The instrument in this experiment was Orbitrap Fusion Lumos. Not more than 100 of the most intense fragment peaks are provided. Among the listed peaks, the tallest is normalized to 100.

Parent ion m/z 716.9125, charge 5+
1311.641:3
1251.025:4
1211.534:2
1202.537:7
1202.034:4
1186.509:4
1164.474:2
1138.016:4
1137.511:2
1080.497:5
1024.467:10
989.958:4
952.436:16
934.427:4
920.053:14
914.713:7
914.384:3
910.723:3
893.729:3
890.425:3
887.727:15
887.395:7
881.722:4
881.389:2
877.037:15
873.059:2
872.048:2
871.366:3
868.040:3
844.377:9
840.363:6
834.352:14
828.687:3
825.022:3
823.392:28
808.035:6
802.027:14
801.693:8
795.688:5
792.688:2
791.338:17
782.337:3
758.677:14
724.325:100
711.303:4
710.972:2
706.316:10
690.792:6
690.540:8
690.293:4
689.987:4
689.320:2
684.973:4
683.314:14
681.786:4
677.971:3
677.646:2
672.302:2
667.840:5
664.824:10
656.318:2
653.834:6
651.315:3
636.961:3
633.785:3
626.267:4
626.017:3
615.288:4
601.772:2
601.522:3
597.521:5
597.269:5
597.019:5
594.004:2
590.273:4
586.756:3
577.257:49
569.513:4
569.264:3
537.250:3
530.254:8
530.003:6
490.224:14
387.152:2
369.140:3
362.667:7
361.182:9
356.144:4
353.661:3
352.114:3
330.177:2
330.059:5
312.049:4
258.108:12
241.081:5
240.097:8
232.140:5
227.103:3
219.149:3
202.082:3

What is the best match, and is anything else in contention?
SNKTTSSHEEKVPSHEEAS(+79.97)PEEQEVFSEEGR 95%

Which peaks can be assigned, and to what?
y6: 724.325
y5: 577.257
y7: 823.392
b21 3+: 791.338
y8: 952.436
b23 3+: 877.037
y4: 490.224
b22 3+: 834.352
b24 3+: 920.053
internal EQ: 258.108
b19-H3PO4 2+: 1024.467
b12 2+: 664.824
y3: 361.182
internal EQ-H2O: 240.097
y6 2+: 362.667
b22-H3PO4 2+ 13C: 1202.537
y2: 232.140
y9: 1080.497
b22 2+: 1251.025
b21-H3PO4 2+ 13C: 1138.016
b11 2+: 615.288
b18 2+: 989.958
b22-H3PO4 2+: 1202.034
b21 2+: 1186.509
y8-H2O: 934.427
internal PEE: 356.144
internal EEQ-H2O: 369.140
internal PE: 227.103
b2: 202.082
b12-NH3 2+: 656.318
b3: 330.177
b21-H3PO4 2+: 1137.511
internal EEQ: 387.152

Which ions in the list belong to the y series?
y2, y3, y4, y5, y6, y7, y8 and y9.

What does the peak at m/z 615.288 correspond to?
That peak, m/z 615.288, is b11 2+: the first 11 residues (SNKTTSSHEEK), charge 2+.

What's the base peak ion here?
The signal at m/z 724.325 corresponds to y6, namely the last 6 residues (FSEEGR), charge 1+.